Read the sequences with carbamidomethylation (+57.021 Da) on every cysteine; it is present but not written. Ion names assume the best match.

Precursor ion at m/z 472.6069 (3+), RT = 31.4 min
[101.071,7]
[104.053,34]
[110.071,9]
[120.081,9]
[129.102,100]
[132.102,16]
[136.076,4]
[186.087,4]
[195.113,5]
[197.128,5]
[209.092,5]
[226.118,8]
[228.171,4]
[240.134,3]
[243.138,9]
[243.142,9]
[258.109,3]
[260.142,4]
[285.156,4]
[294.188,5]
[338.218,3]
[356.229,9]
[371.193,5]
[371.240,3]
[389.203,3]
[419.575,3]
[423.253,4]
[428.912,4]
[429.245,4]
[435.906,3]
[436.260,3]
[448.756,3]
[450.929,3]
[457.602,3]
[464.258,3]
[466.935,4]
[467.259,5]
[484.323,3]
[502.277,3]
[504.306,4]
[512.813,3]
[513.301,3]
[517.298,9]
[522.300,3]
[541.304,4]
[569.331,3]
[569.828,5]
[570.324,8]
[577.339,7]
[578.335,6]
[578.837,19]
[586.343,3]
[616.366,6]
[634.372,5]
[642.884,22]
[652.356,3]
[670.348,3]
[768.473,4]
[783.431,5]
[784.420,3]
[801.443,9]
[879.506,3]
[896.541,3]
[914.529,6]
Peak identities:
- 132.10: y1 +L
- 389.20: y3 +QE
- 517.30: y4 +K
- 616.37: y5 +V
- 801.44: y7 +GQ
- 914.53: y8 +I
- 578.84: y10(2+) +NK
- 642.88: y11(2+) +K
- 260.14: b2 +MK
- 502.28: b4 +NK
- 578.34: b10(2+)
- 371.19: y3-18
- 784.42: y7-17
- 512.81: y9-18(2+)
- 513.30: y9-17(2+)
- 570.32: y10-17(2+)
- 634.37: y11-17(2+)
- 569.33: b10-18(2+)
- 569.83: b10-17(2+)
- 466.94: precursor-17(3+)
- 186.09: int. GQ
- 228.17: int. VK
- 258.11: int. QE
- 285.16: int. GQV
- 356.23: int. NKI
- 371.24: int. KNK
- 484.32: int. KNKI
- 101.07: Imm-Q
- 104.05: Imm-M
Proposed peptide: MKNKIGQVKQEL
Reliability: firm
Alternative assignments: n/a
Modifications: none; Formula: C61H110N18O18S; Theoretical neutral mass: 1414.7966 Da; Mass error: +1.6 ppm; Bonds covered: 9 of 11; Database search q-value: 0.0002; Neutral mass: 1414.799 Da; Order taken from the database: N3-K4, G6-Q7

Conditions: Organism of origin: Homo sapiens. Experimental condition: material: prefrontal cortex, sarkosyl-insoluble filament extract; clinical group: FTLD-TDP type C; extract: sarkosyl-insoluble, chymotrypsin digest; fraction: 4. The digestion used chymotrypsin. MS instrument: Q Exactive Plus | fragmentation: HCD.